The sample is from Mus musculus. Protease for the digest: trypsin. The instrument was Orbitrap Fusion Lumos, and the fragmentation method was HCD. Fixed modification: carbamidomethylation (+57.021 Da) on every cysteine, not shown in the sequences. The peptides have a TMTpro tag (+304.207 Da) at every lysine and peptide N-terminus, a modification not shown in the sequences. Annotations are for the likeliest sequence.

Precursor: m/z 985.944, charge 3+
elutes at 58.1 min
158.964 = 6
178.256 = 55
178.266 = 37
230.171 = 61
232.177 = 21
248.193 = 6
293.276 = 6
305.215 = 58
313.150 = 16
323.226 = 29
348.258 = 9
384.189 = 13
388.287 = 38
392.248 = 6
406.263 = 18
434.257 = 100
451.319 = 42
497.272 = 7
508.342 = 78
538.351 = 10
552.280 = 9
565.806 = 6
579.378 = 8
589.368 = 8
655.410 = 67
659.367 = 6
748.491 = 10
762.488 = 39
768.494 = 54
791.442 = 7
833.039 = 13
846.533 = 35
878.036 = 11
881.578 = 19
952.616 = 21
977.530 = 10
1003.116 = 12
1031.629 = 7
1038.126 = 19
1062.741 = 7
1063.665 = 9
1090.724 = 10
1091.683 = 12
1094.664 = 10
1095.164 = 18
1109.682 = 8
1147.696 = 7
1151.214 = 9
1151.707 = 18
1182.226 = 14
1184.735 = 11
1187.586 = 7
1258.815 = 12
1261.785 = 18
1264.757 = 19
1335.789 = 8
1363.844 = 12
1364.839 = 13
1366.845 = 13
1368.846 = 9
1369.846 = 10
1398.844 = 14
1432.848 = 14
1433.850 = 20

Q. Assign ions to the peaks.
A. 305.22: whole tag | 313.15: int(PSQ) | 384.19: int(APSQ) | 406.26: a1 | 434.26: b1 | 451.32: y1 | 497.27: int(PSQAL) | 508.34: y2 | 552.28: int(PAPSQA) | 655.41: y3 | 659.37: b3 | 762.49: b5^2+ | 768.49: y4 | 846.53: b7^2+ | 881.58: y5 | 952.62: y6 | 1038.13: b11^2+ | 1090.72: int(PQKK) | 1094.66: b12^2+ | 1095.16: b12^2+ isotope | 1151.21: b13^2+ | 1151.71: b13^2+ isotope | 1258.82: int(PQKKPA) | 1261.79: y15^2+ | 1264.76: y9 | 1335.79: y10 | 1432.85: y11 | 1433.85: y11 isotope

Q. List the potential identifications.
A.
  EPQKKPAPSQALLFGK (prob. 99%)

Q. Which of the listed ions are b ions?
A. b1, b3, b5, b7, b11, b12 and b13.

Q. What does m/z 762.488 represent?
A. m/z 762.488 is identified as b5^2+, representing the first 5 residues (EPQKK), charge 2+.

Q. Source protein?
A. Branched-chain-amino-acid aminotransferase, mitochondrial (Bcat2, O35855), residues 44 to 59 (shared; other genes: 1).